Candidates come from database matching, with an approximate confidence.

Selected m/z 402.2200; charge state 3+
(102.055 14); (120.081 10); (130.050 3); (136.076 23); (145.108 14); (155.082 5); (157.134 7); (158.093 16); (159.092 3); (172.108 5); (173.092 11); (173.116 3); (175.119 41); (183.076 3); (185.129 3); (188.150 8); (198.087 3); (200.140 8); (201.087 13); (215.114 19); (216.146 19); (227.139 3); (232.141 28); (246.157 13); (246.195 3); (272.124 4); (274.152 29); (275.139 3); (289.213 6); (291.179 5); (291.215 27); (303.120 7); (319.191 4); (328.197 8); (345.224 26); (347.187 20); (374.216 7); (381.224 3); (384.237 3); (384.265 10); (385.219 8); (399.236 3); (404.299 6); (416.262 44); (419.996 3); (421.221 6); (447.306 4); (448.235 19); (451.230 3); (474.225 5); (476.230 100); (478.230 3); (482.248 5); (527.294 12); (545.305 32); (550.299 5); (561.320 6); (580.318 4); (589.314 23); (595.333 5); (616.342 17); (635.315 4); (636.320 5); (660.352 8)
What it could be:
1. [iTRAQ4plex]-AMEIAEALGR (secure)
Modified residues: an iTRAQ 4-plex tag on the N-terminus; Chemical formula: C48[13C]3H89N14[15N]O16S; Monoisotopic mass: 1203.6403 Da; Mass error: -1.8 ppm; Share of listed intensity explained: 69%; Bonds covered: 9 of 9; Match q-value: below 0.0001; Precursor neutral mass: 1203.638 Da
Peak identities:
175.12: y1
232.14: y2
345.22: y3
173.12: y3++
416.26: y4
545.31: y5
616.34: y6
216.15: b1
347.19: b2
476.23: b3
589.31: b4
660.35: b5
158.09: y1-NH3
215.11: y2-NH3
328.20: y3-NH3
399.24: y4-NH3
527.29: y5-H2O
421.22: y8-NH3++
188.15: a1
319.19: a2
448.24: a3
561.32: a4
157.13: int IA-CO
173.09: int AE-CO
183.08: int AE-H2O
185.13: int IA
201.09: int AE
272.12: int AEA
102.06: Imm-E
145.11: cleaved tag

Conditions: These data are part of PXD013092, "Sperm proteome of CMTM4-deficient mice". Sample: Mus musculus. Sample details: material: sperm; itraq mix: Cmtm4 knockout and wild type. Protein cleavage by trypsin. The measurements were made on Q Exactive.